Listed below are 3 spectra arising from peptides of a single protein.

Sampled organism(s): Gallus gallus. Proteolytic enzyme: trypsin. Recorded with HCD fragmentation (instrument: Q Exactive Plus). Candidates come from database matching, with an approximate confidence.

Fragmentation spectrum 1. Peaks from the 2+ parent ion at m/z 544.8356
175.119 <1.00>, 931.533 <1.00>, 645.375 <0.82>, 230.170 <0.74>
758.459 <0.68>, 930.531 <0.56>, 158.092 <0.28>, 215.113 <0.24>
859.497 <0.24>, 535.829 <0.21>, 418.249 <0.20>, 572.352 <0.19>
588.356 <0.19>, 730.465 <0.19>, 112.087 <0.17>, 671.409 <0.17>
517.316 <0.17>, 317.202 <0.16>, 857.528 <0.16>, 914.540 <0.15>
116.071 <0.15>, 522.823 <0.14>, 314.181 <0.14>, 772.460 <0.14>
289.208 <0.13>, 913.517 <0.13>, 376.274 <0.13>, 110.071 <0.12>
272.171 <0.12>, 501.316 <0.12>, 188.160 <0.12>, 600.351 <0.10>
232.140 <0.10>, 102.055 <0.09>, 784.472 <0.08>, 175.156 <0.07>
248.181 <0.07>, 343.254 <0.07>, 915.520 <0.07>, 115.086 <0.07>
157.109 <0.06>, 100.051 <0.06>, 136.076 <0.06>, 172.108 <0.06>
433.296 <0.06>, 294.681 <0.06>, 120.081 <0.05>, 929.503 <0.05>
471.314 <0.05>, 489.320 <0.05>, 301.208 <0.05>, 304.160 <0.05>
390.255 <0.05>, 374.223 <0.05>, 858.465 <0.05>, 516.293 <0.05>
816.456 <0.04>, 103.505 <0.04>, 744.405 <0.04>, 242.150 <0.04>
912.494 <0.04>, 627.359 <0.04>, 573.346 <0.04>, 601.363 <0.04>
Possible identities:
- [+229.1629]-STVAGLVGR (very strong, 99%)
Fragment annotation:
immonium R-NH3 112.087
y(1)-H2O 157.109
y(1)-NH3 158.092
y(1) 175.119
y(2)-NH3 215.113
cleaved tag 230.170
y(2) 232.140
internal-AGL 242.150
a(1) 289.208
y(3)-NH3 314.181
b(1) 317.202
a(2) 390.255
b(2) 418.249
a(3) 489.320
y(5) 501.316
b(3) 517.316
precursor-H2O++ 535.829
y(6) 572.352
b(4) 588.356
b(5)-H2O 627.359
b(5) 645.375
a(6) 730.465
b(6) 758.459
y(8) 772.460
b(7) 857.528
b(8) 914.540

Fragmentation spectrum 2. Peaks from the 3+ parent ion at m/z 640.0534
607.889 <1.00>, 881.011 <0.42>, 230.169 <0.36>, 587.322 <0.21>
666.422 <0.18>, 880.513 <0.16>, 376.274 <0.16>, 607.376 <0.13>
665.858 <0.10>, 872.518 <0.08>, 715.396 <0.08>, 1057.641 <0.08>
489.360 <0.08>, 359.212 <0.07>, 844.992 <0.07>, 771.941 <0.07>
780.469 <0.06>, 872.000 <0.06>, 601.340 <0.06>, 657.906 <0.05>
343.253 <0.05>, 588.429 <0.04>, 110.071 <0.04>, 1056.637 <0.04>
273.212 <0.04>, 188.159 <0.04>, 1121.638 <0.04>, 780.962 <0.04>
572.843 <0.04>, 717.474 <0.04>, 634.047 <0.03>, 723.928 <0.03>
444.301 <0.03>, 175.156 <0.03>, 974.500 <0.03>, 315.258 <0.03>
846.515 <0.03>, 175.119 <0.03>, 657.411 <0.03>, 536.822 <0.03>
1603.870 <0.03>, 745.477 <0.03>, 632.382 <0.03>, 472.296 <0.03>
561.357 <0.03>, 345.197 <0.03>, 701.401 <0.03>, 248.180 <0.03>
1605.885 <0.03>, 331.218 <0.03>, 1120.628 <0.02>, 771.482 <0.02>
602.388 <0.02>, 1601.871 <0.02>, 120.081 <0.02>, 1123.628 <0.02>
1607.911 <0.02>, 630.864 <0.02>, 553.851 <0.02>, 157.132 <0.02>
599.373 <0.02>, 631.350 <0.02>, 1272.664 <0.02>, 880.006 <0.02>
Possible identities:
- [+229.1629]-ELDQK[+229.1629]EEVIK[+229.1629] (very strong, 99%)
Fragment annotation:
cleaved tag 230.169
a(1) 331.218
b(1) 359.212
y(1) 376.274
a(2) 444.301
b(2) 472.296
y(2) 489.360
b(5)++ 536.822
b(3) 587.322
y(3) 588.429
b(6)++ 601.340
y(6)++ 602.388
precursor-H2O+++ 634.047
y(7)-H2O++ 657.411
y(7)-NH3++ 657.906
b(7)++ 665.858
y(7)++ 666.422
b(4) 715.396
y(4) 717.474
y(8)++ 723.928
y(9)-H2O++ 771.482
b(9)++ 771.941
y(9)++ 780.469
y(5) 846.515

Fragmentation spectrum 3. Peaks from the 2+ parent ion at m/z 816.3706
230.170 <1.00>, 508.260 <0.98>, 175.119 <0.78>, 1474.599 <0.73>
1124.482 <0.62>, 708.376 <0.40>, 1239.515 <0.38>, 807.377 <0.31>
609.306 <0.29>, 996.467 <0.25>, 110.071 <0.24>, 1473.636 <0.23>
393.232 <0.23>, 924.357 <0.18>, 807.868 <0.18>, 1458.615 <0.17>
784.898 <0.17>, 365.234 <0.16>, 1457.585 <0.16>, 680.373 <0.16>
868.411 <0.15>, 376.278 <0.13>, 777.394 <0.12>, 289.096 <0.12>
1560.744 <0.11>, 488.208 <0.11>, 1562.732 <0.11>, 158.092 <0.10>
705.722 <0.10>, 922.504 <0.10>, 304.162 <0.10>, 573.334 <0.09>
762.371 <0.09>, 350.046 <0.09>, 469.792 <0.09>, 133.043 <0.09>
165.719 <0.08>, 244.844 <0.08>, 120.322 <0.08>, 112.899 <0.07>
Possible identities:
- [+229.1629]-YDTVC[+57.0215]QMNSER (very strong, 99%)
Fragment annotation:
immonium C(cam) 133.043
y(1)-NH3 158.092
y(1) 175.119
cleaved tag 230.170
internal-C[+57.0215]Q 289.096
y(2) 304.162
a(1) 365.234
b(1) 393.232
y(4)-NH3 488.208
b(2) 508.260
b(3) 609.306
b(4) 708.376
precursor-H2O++ 807.377
precursor-NH3++ 807.868
b(5) 868.411
y(7) 924.357
b(6) 996.467
y(9) 1124.482
y(10) 1239.515

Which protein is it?
Dystonin (DST, A0A8V0XCG5).